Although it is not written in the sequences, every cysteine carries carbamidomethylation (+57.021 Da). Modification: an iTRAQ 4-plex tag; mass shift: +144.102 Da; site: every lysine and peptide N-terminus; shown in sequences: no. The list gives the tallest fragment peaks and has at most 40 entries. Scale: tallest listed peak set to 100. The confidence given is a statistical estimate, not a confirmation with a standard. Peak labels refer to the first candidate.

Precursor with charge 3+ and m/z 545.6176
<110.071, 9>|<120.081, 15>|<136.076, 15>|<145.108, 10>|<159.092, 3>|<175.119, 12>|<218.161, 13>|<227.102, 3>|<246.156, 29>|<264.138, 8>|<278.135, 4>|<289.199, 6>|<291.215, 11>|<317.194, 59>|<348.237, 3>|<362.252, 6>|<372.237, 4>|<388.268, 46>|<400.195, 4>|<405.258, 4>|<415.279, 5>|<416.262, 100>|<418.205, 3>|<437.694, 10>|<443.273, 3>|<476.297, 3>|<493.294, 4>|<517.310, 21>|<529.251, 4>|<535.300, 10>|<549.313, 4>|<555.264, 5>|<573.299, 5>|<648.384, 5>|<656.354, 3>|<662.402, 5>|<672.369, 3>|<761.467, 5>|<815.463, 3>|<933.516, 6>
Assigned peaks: 175.119 [y1]; 549.313 [y4]; 662.402 [y5]; 761.467 [y6]; 933.516 [y8]; 418.205 [b3]; 555.264 [b4]; 278.135 [b4(2+)]; 437.694 [b7(2+)]; 400.195 [b3-18]; 110.071 [immonium H]; 120.081 [immonium F]; 145.108 [whole tag]
Peptide matches:
1) DGTHFGDVLNFLR [0.99]
Mods: only the fixed ones; Calculated mass: 1633.8334 Da; Precursor error: -1.5 ppm; Matched intensity: 20%; Backbone bonds with an ion: 7 of 12; Measured neutral mass: 1633.831 Da; Order not shown by the fragments: D1-T3, G6-D7, N10-L12

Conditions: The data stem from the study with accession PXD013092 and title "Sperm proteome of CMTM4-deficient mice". The sample was taken from Mus musculus. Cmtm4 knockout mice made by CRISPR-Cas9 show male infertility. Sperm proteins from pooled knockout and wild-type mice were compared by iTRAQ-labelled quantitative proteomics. Conditions of this sample: material: sperm; itraq mix: Cmtm4 knockout and wild type. Proteins were digested with trypsin. Note that the instrument was Q Exactive.